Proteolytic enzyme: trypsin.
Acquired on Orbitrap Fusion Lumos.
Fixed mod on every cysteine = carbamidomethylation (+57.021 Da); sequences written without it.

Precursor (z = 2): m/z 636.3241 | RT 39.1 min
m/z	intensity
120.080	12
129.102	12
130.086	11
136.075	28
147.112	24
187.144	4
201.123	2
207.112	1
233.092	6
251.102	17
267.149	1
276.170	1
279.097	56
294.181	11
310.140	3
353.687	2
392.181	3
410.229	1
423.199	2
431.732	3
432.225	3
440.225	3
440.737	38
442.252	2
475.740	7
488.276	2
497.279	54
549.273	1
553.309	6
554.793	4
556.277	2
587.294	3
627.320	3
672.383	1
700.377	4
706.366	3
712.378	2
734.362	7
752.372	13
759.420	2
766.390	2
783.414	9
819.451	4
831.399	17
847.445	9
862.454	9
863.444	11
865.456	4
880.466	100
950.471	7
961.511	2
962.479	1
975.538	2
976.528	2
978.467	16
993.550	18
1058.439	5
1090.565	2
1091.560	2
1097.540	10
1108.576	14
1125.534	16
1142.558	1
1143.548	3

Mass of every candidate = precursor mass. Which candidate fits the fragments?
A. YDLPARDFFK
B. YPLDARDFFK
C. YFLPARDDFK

Answer: A

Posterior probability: 0.99
Annotation: 880.47 -> y7, 279.10 -> b2, 497.28 -> y8^2, 440.74 -> y7^2, 136.08 -> imm. Y, 147.11 -> y1, 993.55 -> y8, 831.40 -> b7, 251.10 -> a2, 1125.53 -> b9, 978.47 -> b8, 1108.58 -> y9, 129.10 -> y1-H2O, 120.08 -> imm. F, 130.09 -> y1-NH3, 294.18 -> y2, 863.44 -> y7-NH3, 1097.54 -> a9, 783.41 -> y6, 862.45 -> y7-H2O, 734.36 -> int(PARDFF), 950.47 -> a8, 554.79 -> y9^2, 440.23 -> int(PARD), 432.23 -> y7-NH3^2, 392.18 -> b3, 431.73 -> y7-H2O^2, 627.32 -> precursor-H2O^2, 587.29 -> int(PARDF), 976.53 -> y8-NH3, 712.38 -> y5, 556.28 -> y4, 975.54 -> y8-H2O, 766.39 -> y6-NH3, 488.28 -> y8-H2O^2, 1091.56 -> y9-NH3, 1090.57 -> y9-H2O, 276.17 -> y2-H2O